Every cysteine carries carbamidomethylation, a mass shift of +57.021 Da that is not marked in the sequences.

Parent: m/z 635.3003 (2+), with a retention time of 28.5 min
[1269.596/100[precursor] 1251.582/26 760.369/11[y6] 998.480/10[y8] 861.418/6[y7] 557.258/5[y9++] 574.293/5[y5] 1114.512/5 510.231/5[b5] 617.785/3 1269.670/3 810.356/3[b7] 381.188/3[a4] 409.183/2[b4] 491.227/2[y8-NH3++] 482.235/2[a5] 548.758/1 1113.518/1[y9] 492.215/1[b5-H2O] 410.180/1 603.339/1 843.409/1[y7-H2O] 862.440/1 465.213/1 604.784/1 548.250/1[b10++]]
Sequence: GVDHTWNGVER
Confidence in the match: very strong
Other contenders: -
Molecular formula: C54H80N18O18; Intensity explained: 79%; Bonds covered: 7 of 10; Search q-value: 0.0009

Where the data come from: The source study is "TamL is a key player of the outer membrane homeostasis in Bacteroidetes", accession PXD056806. Taxonomy: Flavobacterium johnsoniae. The sample: medium: CYE medium. Proteolysis: trypsin. Instrument of acquisition: timsTOF Pro.